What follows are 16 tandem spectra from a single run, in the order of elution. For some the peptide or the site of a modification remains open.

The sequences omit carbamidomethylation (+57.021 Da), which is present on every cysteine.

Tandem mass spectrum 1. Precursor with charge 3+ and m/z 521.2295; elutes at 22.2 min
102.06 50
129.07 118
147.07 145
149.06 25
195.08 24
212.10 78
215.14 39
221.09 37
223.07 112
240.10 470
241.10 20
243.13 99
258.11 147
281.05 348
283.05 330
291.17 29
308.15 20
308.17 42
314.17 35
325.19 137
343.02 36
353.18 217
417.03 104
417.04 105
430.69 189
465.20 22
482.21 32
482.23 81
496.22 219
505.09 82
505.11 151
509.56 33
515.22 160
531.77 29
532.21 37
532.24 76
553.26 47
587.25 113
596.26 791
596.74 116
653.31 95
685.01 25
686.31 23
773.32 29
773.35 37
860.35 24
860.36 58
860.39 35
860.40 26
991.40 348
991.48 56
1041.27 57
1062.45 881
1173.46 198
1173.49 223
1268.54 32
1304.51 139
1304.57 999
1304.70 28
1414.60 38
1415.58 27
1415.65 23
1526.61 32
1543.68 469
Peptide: EQIEAMSSHEEGSK
Certainty: 0.99
Fragment annotation:
- 291.17: y3
- 686.31: y6
- 773.35: y7
- 860.36: y8
- 430.69: y8^2
- 991.40: y9
- 496.22: y9^2
- 1062.45: y10
- 596.26: y11^2
- 1304.57: y12
- 258.11: b2
- 1415.58: b13
- 1173.49: y11-H2O
- 587.25: y11-H2O^2
- 1414.60: y13-H2O
- 240.10: b2-H2O
- 353.18: b3-H2O
- 482.23: b4-H2O
- 553.26: b5-H2O
- 102.06: a1
- 515.22: precursor-H2O^3
- 215.14: internal IE-CO
- 243.13: internal IE
- 314.17: internal IEA

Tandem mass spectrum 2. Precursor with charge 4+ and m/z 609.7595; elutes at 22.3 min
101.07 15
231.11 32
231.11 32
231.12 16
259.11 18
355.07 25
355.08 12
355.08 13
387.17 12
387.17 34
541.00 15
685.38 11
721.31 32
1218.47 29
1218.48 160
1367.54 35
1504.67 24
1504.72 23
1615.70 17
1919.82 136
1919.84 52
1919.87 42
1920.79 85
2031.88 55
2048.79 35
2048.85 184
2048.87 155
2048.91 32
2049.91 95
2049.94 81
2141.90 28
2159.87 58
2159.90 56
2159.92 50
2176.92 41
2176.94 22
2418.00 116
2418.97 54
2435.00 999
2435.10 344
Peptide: [Gln->pyro-Glu]-QFQECQQHCHQQEQRPER
Certainty: 0.60
Fragment annotation:
- 685.38: y5
- 1504.67: y11
- 2049.91: y15
- 259.11: b2
- 387.17: b3
- 1615.70: y12-NH3
- 2031.88: y15-H2O
- 2159.92: y16-H2O
- 231.11: a2

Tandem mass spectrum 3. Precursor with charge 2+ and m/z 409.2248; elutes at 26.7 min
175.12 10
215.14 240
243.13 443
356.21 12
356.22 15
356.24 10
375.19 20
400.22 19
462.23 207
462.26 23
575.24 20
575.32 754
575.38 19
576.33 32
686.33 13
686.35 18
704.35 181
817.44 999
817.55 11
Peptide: LELSAER
Certainty: 0.99
Fragment annotation:
- 175.12: y1
- 375.19: y3
- 462.23: y4
- 575.32: y5
- 704.35: y6
- 243.13: b2
- 356.22: b3
- 686.35: y6-H2O
- 215.14: a2
- 400.22: precursor-H2O^2
- 817.44: precursor

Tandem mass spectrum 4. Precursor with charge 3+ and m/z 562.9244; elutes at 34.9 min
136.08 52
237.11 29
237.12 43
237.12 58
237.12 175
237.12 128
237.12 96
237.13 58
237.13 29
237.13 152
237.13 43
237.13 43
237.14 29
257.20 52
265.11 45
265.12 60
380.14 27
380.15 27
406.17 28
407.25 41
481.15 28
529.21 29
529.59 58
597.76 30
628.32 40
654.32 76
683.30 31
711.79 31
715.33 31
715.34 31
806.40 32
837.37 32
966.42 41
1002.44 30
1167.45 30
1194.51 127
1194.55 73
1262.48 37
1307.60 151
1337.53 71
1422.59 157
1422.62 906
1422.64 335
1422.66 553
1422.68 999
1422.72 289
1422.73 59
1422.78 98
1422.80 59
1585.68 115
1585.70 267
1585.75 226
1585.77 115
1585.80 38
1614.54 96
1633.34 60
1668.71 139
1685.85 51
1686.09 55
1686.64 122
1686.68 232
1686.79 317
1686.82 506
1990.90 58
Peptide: TYDLNFKEENNDGK
Certainty: 0.90
Fragment annotation:
- 1194.55: y10
- 1307.60: y11
- 654.32: y11^2
- 1422.66: y12
- 1585.70: y13
- 265.11: b2
- 380.15: b3
- 265.12: y5-H2O^2
- 237.12: a2

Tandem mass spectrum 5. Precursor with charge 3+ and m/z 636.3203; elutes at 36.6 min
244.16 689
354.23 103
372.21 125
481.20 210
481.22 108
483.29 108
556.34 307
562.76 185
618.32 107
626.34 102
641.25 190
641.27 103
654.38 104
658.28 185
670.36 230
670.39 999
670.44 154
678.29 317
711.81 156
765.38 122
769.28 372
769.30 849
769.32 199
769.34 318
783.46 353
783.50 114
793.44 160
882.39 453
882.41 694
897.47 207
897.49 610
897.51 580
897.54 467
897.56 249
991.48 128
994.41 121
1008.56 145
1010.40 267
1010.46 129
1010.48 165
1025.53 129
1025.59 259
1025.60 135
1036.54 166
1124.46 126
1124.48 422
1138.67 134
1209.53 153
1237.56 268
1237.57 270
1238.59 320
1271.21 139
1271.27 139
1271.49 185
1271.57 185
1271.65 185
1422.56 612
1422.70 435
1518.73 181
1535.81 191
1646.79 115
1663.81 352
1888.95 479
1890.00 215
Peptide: HQSQCQLQNLNALQPK
Certainty: 0.99
Fragment annotation:
- 244.16: y2
- 556.34: y5
- 670.39: y6
- 783.46: y7
- 897.51: y8
- 1025.59: y9
- 1138.67: y10
- 481.22: b4
- 641.25: b5
- 769.30: b6
- 882.39: b7
- 1010.46: b8
- 1124.48: b9
- 1237.57: b10
- 1663.81: b14
- 1008.56: y9-NH3
- 1518.73: b13-NH3
- 1646.79: b14-NH3

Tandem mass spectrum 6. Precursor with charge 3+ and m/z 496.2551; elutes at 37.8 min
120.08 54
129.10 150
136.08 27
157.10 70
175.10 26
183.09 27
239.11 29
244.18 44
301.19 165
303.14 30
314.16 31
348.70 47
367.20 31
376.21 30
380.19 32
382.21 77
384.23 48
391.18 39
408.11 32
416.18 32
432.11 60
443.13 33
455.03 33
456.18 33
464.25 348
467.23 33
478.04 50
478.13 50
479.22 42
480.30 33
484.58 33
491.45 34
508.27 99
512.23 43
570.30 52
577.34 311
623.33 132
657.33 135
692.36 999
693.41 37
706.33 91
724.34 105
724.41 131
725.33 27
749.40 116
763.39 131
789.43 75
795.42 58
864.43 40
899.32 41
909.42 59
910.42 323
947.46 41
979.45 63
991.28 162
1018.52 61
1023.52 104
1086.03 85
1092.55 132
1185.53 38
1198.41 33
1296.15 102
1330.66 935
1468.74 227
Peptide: GVTHIDTADLYGPK
Certainty: 0.99
Fragment annotation:
- 301.19: y3
- 464.25: y4
- 577.34: y5
- 692.36: y6
- 763.39: y7
- 382.21: y7^2
- 1092.55: y10
- 1330.66: y12
- 910.42: b9
- 1023.52: b10
- 657.33: y12-NH3^2
- 129.10: a2
- 239.11: internal TH

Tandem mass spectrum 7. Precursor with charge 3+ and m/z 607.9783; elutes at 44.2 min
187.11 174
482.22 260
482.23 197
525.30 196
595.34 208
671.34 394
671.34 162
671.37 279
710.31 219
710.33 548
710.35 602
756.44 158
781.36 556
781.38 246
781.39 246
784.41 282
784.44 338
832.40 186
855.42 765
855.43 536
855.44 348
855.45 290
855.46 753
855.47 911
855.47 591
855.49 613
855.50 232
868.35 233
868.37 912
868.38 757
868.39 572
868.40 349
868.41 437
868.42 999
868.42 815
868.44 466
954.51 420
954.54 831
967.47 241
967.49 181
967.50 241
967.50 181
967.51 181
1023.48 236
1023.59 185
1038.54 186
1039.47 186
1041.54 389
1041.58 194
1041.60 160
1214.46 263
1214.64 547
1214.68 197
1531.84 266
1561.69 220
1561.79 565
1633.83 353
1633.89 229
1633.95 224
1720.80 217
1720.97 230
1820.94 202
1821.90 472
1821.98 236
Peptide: TSAAKDPLAVSADLGYDK
Certainty: 0.90
Fragment annotation:
- 482.22: y4
- 710.33: y6
- 781.38: y7
- 868.40: y8
- 967.47: y9
- 1633.83: y16
- 671.34: b7
- 784.41: b8
- 855.46: b9
- 954.54: b10
- 1041.54: b11

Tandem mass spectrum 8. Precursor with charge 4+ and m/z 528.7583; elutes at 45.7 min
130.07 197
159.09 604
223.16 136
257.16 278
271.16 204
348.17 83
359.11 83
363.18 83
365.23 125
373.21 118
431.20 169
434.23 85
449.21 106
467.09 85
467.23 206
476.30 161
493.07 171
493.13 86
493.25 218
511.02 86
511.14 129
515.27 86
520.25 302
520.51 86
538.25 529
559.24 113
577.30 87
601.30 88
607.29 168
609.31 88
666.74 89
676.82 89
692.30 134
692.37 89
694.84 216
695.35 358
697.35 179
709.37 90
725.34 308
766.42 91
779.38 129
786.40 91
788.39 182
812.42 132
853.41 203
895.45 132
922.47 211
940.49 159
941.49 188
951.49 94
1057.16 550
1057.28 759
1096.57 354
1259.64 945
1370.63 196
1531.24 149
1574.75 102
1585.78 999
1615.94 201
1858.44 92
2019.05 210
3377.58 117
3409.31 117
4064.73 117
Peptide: HIDTAWEYGVQESVGHGVK
Certainty: 0.90
Fragment annotation:
- 812.42: y8
- 940.49: y9
- 1096.57: y11
- 1259.64: y12
- 694.84: y13^2
- 1574.75: y14
- 467.23: b4
- 538.25: b5
- 922.47: y9-H2O
- 779.38: y14-NH3^2
- 348.17: b3-H2O
- 449.21: b4-H2O
- 520.25: b5-H2O
- 223.16: a2
- 159.09: imm(W)
- 941.49: y9+i

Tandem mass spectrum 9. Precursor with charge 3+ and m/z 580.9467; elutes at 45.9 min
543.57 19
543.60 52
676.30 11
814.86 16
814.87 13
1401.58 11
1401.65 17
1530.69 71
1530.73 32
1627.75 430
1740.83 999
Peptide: LPEESFAYKEEWGR
Certainty: 0.90
Fragment annotation:
- 676.30: y5
- 1401.65: y11
- 1530.69: y12
- 1627.75: y13
- 1740.83: precursor

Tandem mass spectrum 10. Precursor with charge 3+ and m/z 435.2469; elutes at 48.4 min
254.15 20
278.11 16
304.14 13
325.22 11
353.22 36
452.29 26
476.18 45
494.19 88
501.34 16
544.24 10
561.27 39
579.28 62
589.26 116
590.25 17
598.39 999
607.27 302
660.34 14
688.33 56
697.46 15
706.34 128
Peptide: ESYNIVPGVVVK
Certainty: 0.90
Fragment annotation:
- 501.34: y5
- 598.39: y6
- 697.46: y7
- 494.19: b4
- 607.27: b5
- 706.34: b6
- 476.18: b4-H2O
- 589.26: b5-H2O
- 590.25: b5-NH3
- 688.33: b6-H2O
- 579.28: a5
- 254.15: internal VPG
- 278.11: internal YN
- 353.22: internal VPGV
- 452.29: internal PGVVV

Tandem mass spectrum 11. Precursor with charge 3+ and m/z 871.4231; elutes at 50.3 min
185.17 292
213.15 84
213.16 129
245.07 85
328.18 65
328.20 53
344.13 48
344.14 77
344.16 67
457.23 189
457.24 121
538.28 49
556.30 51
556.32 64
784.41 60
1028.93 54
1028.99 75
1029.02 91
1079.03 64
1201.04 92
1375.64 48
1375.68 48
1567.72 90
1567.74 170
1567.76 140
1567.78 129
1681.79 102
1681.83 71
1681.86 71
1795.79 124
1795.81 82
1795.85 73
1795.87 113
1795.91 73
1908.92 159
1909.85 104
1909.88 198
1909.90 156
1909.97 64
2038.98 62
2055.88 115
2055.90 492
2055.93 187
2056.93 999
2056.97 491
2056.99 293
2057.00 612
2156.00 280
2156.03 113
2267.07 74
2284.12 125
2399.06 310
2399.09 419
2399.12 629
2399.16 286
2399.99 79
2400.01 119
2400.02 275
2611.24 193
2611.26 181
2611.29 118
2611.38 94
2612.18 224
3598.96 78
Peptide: LVDEVFNNNPQESYFVSGQNRR
Certainty: 0.90
Fragment annotation:
- 1567.76: y13
- 1681.79: y14
- 1795.85: y15
- 1909.90: y16
- 2056.97: y17
- 1028.99: y17^2
- 2156.03: y18
- 213.16: b2
- 328.18: b3
- 457.23: b4
- 556.30: b5
- 2267.07: y19-H2O
- 538.28: b5-H2O
- 185.17: a2

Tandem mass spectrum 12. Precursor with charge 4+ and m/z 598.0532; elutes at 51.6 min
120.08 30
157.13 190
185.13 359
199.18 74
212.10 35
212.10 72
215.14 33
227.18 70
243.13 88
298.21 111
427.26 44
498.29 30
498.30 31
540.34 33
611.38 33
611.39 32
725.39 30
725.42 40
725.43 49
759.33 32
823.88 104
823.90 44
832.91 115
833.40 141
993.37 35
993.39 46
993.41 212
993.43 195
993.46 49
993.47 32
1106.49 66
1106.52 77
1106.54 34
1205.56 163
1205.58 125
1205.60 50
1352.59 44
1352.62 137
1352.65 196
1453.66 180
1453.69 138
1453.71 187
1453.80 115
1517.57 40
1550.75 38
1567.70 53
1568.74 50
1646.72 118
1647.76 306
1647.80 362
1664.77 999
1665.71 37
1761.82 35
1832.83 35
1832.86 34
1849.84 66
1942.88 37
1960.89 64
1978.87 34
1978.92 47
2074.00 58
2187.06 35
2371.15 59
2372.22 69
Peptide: IAILEANPNTFVLPHHCDAEK
Certainty: 0.99
Fragment annotation:
- 993.43: y8
- 1106.52: y9
- 1205.58: y10
- 1352.65: y11
- 1453.69: y12
- 1567.70: y13
- 1664.77: y14
- 832.91: y14^2
- 1849.84: y16
- 1978.92: y17
- 185.13: b2
- 298.21: b3
- 540.34: b5
- 611.38: b6
- 725.42: b7
- 1647.76: y14-NH3
- 823.88: y14-H2O^2
- 1761.82: y15-NH3
- 1832.83: y16-NH3
- 1960.89: y17-H2O
- 2074.00: y18-H2O
- 2187.06: y19-H2O
- 157.13: a2
- 199.18: internal IL-CO
- 212.10: internal NP
- 227.18: internal IL
- 427.26: internal AILE
- 120.08: imm(F)

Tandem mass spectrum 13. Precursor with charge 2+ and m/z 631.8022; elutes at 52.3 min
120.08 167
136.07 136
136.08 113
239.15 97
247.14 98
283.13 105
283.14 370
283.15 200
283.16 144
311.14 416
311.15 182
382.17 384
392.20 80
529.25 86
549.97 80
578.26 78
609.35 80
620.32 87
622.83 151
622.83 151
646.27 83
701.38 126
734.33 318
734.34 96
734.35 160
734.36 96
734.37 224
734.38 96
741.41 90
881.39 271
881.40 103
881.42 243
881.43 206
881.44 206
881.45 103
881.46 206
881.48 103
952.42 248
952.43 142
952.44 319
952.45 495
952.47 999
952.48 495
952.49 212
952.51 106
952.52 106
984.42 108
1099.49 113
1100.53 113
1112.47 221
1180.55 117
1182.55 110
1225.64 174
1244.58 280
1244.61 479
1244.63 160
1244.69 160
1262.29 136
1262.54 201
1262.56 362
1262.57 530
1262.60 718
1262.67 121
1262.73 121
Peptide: YFAFCQIASR
Certainty: 0.90
Fragment annotation:
- 734.36: y6
- 881.43: y7
- 952.47: y8
- 311.14: b2
- 382.17: b3
- 529.25: b4
- 984.42: b8-NH3
- 283.15: a2
- 1262.60: precursor
- 120.08: imm(F)
- 136.07: imm(Y)

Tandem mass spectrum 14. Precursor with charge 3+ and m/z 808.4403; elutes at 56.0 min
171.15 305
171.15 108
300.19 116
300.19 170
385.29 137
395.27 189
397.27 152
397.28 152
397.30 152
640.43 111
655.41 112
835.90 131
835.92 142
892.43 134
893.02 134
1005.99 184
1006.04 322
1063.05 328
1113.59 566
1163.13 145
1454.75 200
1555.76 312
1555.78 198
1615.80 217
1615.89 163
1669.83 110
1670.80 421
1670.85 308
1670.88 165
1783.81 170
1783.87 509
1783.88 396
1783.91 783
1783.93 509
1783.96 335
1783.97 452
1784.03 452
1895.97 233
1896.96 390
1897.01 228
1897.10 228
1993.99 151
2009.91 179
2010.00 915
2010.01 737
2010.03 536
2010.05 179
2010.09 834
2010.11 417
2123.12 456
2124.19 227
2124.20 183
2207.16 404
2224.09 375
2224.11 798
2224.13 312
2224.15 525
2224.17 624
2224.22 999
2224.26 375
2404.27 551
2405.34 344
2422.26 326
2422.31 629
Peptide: VVTINLLDTGNSANQLDNIPRR
Certainty: 0.90
Fragment annotation:
- 655.41: y5
- 1454.75: y13
- 1555.78: y14
- 1670.80: y15
- 835.92: y15^2
- 1783.91: y16
- 1897.01: y17
- 1006.04: y18^2
- 300.19: b3
- 1993.99: y18-NH3
- 2207.16: y20-H2O
- 395.27: b4-H2O
- 171.15: a2

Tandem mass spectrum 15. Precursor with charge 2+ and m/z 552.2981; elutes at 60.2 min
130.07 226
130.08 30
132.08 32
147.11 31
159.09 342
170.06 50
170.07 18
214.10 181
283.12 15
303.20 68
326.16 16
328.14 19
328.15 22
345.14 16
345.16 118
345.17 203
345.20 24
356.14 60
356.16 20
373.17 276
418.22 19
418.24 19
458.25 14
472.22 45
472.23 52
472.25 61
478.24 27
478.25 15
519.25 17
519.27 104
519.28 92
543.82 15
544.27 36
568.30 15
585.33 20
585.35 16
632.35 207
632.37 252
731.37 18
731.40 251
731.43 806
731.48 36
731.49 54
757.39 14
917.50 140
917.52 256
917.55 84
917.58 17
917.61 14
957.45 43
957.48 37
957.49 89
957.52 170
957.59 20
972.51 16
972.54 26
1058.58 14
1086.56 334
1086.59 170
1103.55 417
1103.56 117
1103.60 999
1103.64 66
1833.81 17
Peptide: WWVITDGVK
Certainty: 0.99
Fragment annotation:
- 147.11: y1
- 303.20: y3
- 418.24: y4
- 519.27: y5
- 632.35: y6
- 731.43: y7
- 917.52: y8
- 373.17: b2
- 472.23: b3
- 585.33: b4
- 957.48: b8
- 345.17: a2
- 1103.60: precursor
- 159.09: imm(W)

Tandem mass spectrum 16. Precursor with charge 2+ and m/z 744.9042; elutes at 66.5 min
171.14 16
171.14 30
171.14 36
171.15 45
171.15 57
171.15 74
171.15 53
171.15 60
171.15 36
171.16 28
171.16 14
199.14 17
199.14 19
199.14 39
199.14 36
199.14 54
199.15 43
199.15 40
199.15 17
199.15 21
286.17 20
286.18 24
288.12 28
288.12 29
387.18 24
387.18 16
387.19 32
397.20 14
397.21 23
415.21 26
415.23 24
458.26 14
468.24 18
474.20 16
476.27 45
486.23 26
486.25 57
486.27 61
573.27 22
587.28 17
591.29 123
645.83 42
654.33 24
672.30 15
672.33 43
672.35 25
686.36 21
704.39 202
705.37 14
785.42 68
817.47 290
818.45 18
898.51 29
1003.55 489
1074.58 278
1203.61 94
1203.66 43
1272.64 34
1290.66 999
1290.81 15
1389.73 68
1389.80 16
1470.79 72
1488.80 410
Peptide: VVSEAWLLDSIEK
Certainty: 0.99
Fragment annotation:
- 476.27: y4
- 591.29: y5
- 704.39: y6
- 817.47: y7
- 1003.55: y8
- 1074.58: y9
- 1203.61: y10
- 1290.66: y11
- 645.83: y11^2
- 1389.73: y12
- 199.14: b2
- 415.21: b4
- 486.25: b5
- 672.33: b6
- 785.42: b7
- 898.51: b8
- 458.26: y4-H2O
- 686.36: y6-H2O
- 1272.64: y11-H2O
- 397.21: b4-H2O
- 468.24: b5-H2O
- 654.33: b6-H2O
- 171.15: a2
- 1488.80: precursor
- 474.20: internal SEAW

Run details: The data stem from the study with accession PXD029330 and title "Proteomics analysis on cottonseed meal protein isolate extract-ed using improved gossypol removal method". This one is from Gossypium hirsutum. Alkaline protein extraction and acid precipitation, then 0.34 M phosphoric acid in 95% ethanol gossypol removal. Filter-based trypsin digestion. Nano-LC C18, 75 min gradient, TripleTOF 6600 data-dependent acquisition, top 30 precursors. Sample details: material: cottonseed meal protein isolate; treatment: gossypol removal (phosphoric acid in ethanol). Proteins were subjected to digestion with trypsin. The measurements were made on TripleTOF 6600.